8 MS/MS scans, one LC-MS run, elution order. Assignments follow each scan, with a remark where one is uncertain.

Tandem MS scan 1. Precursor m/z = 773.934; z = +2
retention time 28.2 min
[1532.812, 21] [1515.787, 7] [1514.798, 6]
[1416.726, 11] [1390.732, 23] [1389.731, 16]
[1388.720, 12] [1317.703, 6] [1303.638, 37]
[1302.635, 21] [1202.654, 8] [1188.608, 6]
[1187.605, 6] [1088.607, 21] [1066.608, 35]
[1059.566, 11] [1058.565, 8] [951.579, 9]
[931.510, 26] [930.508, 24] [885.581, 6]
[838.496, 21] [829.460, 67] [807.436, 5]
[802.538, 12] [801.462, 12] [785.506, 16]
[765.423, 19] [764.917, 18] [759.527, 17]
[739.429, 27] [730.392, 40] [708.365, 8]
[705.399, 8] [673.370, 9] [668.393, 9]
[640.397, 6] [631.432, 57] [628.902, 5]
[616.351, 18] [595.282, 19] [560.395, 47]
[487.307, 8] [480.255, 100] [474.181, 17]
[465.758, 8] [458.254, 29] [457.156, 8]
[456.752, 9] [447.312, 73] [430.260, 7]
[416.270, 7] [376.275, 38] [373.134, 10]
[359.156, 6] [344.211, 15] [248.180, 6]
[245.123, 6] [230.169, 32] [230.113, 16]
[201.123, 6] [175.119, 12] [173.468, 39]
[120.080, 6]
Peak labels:
y1 +R	175.119
y4 +AFS	480.255
y5 +N(deam)	595.282
y6 +L	708.365
y7 +V	807.436
y10 +PLA	1088.607
y11 +N	1202.654
b1 +(tmt)-N	344.211
b2 +N	458.254
b4 +PL	668.393
b5 +A	739.429
b6 +V	838.496
b7 +L	951.579
b8 +N(deam)	1066.608
y2-NH3	245.123
a2	430.260
a4	640.397
precursor-NH3++	764.917
imm. F	120.080
intact tag	230.169
precursor-NH3++ isotope	765.423
Possible identities: {"(tmt)-NNPLAVLN(deam)AFSR with an M+1 precursor": 0.90}

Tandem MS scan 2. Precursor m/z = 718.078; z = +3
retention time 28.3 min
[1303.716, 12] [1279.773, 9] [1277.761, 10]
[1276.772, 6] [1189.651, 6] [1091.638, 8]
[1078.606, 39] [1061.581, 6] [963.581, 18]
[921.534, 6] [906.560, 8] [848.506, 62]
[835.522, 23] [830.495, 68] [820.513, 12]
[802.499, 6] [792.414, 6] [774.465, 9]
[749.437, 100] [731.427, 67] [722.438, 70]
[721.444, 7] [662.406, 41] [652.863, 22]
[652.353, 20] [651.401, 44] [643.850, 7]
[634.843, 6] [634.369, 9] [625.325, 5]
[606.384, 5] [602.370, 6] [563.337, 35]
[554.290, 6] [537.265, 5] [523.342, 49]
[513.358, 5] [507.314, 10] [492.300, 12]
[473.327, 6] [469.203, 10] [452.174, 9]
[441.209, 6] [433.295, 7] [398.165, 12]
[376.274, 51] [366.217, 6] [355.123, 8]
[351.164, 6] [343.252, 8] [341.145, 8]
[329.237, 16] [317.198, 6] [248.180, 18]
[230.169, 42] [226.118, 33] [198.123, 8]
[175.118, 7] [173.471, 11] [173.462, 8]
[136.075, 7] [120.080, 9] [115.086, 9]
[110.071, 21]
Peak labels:
y1 +K(tmt)	376.274
y2 +F	523.342
y3 +Q	651.401
y4 +A	722.438
y5 +L	835.522
y6 +A	906.560
y7 +G	963.581
y8 +N(deam)	1078.606
y10 +PQ	1303.716
b1 +(tmt)-V	329.237
b2 +Y	492.300
b3 +A	563.337
b4 +V	662.406
b5 +S	749.437
b6 +V	848.506
y3-NH3	634.369
y8-NH3	1061.581
y10-NH3++	643.850
b5-H2O	731.427
b6-H2O	830.495
a5	721.444
a6	820.513
int(PQ-CO)	198.123
int(PQ)	226.118
int(PQN(deam))	341.145
int(PQN(deam)G)	398.165
int(PQN(deam)GA)	469.203
imm. F	120.080
imm. Y	136.075
intact tag	230.169
Possible identities: {"(tmt)-VYAVSVPQN(deam)GALAQFK(tmt) with an M+1 precursor": 0.90}

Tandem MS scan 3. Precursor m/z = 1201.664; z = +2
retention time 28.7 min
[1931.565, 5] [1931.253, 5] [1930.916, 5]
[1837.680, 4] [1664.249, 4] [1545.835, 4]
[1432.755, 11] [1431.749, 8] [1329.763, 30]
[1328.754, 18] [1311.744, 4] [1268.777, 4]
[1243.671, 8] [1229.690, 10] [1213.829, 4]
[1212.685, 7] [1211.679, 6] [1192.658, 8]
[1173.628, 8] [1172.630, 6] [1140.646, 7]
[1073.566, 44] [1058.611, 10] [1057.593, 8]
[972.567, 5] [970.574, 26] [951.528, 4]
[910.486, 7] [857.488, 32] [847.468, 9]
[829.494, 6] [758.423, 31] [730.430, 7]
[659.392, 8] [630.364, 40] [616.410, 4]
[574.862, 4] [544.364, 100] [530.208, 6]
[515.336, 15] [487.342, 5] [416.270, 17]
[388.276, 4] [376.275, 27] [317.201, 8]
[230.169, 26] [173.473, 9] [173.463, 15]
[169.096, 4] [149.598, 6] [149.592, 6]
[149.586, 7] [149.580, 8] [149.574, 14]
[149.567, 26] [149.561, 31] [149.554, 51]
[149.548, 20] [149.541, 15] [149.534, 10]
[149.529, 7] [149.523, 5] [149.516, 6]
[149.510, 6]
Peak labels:
y1 +K(tmt)	376.275
y3 +PA	544.364
y4 +D	659.392
y6 +ST	847.468
y8 +PE	1073.566
y9 +V	1172.630
y10 +A	1243.671
y12 +ST	1431.749
b1 +(tmt)-S	317.201
b2 +V	416.270
b3 +V	515.336
b4 +D	630.364
b5 +Q	758.423
b6 +V	857.488
b7 +I	970.574
b10 +STA	1229.690
b11 +V	1328.754
b9-H2O	1140.646
b10-H2O	1211.679
b11-NH3	1311.744
a2	388.276
a3	487.342
a5	730.430
a6	829.494
precursor-NH3++	1192.658
int(PA)	169.096
int(PESTD)	530.208
intact tag	230.169
y9 isotope	1173.628
b10-H2O isotope	1212.685
b11 isotope	1329.763
y12 isotope	1432.755
Possible identities: {"(tmt)-SVVDQVISTAVPESTDPAK(tmt) with an M+1 precursor": 0.99}

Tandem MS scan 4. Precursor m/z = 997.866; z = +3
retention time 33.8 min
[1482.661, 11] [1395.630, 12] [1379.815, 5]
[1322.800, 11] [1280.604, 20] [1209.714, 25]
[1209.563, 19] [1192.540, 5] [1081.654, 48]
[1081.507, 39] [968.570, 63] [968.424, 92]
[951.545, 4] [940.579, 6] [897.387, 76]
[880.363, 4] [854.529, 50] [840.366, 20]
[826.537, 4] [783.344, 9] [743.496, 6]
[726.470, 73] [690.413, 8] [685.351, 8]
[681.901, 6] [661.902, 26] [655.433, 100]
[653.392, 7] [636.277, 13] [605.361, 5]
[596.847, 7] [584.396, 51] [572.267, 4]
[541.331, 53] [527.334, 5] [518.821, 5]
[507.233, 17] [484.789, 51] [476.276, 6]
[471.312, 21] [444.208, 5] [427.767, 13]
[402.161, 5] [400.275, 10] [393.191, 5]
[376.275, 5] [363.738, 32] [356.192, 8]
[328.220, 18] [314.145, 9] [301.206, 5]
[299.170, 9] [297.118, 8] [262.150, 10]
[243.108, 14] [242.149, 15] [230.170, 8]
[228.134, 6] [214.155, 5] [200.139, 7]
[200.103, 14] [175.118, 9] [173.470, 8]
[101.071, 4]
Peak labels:
y1 +R	175.118
y2 +S	262.150
b1 +(tmt)-A	301.206
b2 +V	400.275
b3 +A	471.312
b4 +L	584.396
b5 +A	655.433
b6 +A	726.470
b7 +Q	854.529
b8 +N	968.570
b9 +I	1081.654
b10 +Q	1209.714
b11 +L	1322.800
b12 +G	1379.815
b8-NH3	951.545
a7	826.537
a8	940.579
int(IAG)	242.149
int(QLG)	299.170
int(AQN)	314.145
int(QNI)	356.192
int(SDAQ)	402.161
imm. Q	101.071
intact tag	230.170
Possible identities: {"(tmt)-AVALAAQNIQLGLSDAQIAGGFENM(ox)SR with an M+1 precursor": 0.85, "something unlisted": 0.15}

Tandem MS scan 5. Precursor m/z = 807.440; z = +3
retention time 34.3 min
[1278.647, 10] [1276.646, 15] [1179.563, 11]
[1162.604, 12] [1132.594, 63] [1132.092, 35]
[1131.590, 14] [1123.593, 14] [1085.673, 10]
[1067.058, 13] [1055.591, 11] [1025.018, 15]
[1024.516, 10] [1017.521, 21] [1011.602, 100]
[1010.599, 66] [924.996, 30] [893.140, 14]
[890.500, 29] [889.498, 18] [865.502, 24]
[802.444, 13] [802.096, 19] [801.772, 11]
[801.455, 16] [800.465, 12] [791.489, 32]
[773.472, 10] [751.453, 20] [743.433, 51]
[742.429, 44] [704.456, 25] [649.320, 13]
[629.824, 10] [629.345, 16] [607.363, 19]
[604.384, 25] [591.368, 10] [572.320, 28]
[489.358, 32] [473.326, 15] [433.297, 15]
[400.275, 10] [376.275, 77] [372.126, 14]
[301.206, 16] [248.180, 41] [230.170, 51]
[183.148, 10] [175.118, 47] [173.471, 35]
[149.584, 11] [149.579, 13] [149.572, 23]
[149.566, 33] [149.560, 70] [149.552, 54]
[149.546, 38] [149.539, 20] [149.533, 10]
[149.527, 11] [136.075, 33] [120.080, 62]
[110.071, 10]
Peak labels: none made
Possible identities: unknown

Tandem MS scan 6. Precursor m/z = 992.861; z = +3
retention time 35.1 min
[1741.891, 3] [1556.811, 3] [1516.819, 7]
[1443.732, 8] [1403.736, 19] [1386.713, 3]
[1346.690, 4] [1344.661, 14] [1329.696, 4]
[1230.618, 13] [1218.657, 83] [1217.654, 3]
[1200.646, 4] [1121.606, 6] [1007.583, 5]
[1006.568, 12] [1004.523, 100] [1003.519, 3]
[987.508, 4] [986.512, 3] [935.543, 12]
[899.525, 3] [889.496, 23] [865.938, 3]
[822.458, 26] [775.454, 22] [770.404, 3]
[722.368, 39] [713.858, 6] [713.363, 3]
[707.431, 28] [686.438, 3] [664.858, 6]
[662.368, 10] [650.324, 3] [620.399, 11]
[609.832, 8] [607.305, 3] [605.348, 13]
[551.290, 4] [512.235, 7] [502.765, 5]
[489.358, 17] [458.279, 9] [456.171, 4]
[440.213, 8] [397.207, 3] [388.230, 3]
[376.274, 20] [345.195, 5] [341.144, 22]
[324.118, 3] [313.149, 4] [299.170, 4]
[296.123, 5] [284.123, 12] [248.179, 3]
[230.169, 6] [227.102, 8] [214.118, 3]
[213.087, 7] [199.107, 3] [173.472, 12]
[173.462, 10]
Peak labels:
y1 +K(tmt)	376.274
y2 +L	489.358
y3 +M	620.399
y4 +S	707.431
y5 +D	822.458
y6 +L	935.543
y8 +DA	1121.606
y16++	986.512
b1 +(tmt)-D	345.195
b2 +I	458.279
b3 +F	605.348
b4 +G	662.368
b5 +L	775.454
b6 +N	889.496
b7 +D	1004.523
b9 +PE	1230.618
b10 +N	1344.661
b11 +V	1443.732
b12 +L	1556.811
b14 +GQ	1741.891
int(PE-CO)	199.107
int(DP)	213.087
int(NV)	214.118
int(PE)	227.102
int(LGQ)	299.170
int(PEN)	341.144
int(LNDP)	440.213
int(NDPE)	456.171
intact tag	230.169
Possible identities: {"(tmt)-DIFGLNDPENVLGQP(ox)DALDSMLK(tmt) with an M+1 precursor": 0.80, "(tmt)-DIFGLNDP(ox)ENVLGQPDALDSMLK(tmt) with an M+1 precursor": 0.10}

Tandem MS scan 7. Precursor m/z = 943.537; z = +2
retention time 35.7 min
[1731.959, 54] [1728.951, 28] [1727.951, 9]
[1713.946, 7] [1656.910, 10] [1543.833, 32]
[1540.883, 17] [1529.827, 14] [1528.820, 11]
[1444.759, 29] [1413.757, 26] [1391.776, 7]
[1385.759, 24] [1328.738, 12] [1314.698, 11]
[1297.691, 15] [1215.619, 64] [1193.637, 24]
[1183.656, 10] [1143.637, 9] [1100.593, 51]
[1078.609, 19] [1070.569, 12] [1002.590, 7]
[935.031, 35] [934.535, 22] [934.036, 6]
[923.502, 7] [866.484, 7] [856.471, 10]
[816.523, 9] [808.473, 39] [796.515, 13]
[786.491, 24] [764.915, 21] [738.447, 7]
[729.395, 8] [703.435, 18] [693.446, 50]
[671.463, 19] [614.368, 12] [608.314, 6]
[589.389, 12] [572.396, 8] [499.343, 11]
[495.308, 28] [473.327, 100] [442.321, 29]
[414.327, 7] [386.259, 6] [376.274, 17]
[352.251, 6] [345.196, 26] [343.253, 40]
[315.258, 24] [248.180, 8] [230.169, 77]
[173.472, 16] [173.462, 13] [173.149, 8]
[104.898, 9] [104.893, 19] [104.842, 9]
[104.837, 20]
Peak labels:
y1 +K(tmt)	376.274
y2 +P	473.327
y3 +V	572.396
y4 +V	671.463
y5 +D	786.491
y6 +D(na)	923.502
y7 +F	1070.569
y8 +L	1183.656
y9 +N	1297.691
y10 +F	1444.759
y11 +V	1543.833
b1 +(tmt)-I	343.253
b2 +V	442.321
b3 +F	589.389
b4 +N	703.435
b5 +L	816.523
b7 +FD(na)	1100.593
b8 +D	1215.619
b9 +V	1314.698
b10 +V	1413.757
a1	315.258
a2	414.327
a10	1385.759
precursor-H2O++	934.535
precursor-NH3++	935.031
intact tag	230.169
Possible identities: {"(tmt)-IVFNLFDDVVPK(tmt) with a sodium ion in place of a proton (+21.982 Da); the site is not settled": 0.90}

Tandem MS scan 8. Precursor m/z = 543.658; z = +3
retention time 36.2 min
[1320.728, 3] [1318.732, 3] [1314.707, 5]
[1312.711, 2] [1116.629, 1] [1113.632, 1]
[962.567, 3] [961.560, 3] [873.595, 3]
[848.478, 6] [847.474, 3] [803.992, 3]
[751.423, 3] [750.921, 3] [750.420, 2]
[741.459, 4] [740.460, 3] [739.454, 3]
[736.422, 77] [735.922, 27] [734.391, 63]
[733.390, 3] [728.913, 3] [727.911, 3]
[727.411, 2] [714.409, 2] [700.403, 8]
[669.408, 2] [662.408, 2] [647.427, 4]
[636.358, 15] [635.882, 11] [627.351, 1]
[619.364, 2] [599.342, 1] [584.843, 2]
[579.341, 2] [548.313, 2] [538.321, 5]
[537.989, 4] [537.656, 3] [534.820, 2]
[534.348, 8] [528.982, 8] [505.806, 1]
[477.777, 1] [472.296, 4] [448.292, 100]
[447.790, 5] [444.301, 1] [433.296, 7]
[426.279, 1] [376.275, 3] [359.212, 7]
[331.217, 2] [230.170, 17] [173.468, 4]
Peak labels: none made
Possible identities: unknown

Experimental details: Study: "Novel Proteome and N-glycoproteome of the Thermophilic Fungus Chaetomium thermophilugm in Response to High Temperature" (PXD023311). organism=Thermochaetoides thermophila. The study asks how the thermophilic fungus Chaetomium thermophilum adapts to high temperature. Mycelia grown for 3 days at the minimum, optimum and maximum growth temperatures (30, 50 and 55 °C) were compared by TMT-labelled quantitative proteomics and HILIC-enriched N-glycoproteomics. Sample details: strain: CGMCC 3.17990; material: mycelium; medium: CCM medium; time: 3 days growth; temperature: 30, 50 and 55 °C mixed in one TMT set; fraction: 16. Cleavage enzyme: trypsin. Fragment spectra were generated by HCD and measured on Q Exactive Plus.